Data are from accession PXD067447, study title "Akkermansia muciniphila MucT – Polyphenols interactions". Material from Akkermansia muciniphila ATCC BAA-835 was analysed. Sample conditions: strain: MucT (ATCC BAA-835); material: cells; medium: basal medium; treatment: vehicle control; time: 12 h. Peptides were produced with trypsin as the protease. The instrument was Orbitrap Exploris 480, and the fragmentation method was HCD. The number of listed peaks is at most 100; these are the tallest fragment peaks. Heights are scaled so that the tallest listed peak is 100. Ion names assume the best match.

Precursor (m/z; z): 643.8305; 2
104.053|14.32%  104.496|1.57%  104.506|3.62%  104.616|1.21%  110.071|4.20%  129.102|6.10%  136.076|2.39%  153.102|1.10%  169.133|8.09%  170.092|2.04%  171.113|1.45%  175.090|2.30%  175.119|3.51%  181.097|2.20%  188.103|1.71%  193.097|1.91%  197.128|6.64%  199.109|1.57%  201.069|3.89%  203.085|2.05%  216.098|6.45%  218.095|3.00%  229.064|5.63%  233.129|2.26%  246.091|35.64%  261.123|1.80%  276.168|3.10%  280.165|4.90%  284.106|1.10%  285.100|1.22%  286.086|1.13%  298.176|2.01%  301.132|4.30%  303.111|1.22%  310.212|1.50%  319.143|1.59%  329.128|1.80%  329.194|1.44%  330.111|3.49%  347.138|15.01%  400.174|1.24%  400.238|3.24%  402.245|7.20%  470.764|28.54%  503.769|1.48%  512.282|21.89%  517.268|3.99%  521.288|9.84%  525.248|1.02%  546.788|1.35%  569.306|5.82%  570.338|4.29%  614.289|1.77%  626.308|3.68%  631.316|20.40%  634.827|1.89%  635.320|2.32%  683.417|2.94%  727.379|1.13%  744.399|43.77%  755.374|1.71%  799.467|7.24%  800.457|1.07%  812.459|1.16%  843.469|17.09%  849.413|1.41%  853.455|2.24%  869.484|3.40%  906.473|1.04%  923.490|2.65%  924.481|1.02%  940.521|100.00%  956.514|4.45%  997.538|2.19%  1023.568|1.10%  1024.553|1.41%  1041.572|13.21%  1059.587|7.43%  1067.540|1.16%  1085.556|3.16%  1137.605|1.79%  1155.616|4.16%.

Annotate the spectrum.
104.05: imm(M)
169.13: internal PV-CO
171.11: internal TP-CO
175.12: y1
181.10: internal TP-H2O
188.10: internal NT-CO
197.13: internal PV
199.11: internal TP
216.10: internal NT
218.10: a2
229.06: b2-NH3
246.09: b2
280.17: internal TPV-H2O
298.18: internal TPV
310.21: internal PVL
319.14: a3
329.13: b3-H2O
330.11: b3-NH3
347.14: b3
402.25: y3
470.76: y8^2+
512.28: y9-H2O^2+
517.27: y4
521.29: y9^2+
525.25: b5-H2O
569.31: y10-H2O^2+
614.29: y5-NH3
631.32: y5
634.83: p-H2O^2+
635.32: p-NH3^2+
727.38: y6-NH3
744.40: y6
843.47: y7
923.49: y8-NH3
940.52: y8
1041.57: y9
1137.61: y10-H2O
1155.62: y10

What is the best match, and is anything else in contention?
MNTPVLNDNLR [99%]
Further peaks fit a co-eluting peptide: MAESGELGALGPR, charge 2, m/z 644.32; its peaks: b2 203.09, y3 329.19, y6 570.34, y7 683.42, y8 812.46, y9 869.48, y10 956.51, y11 1085.56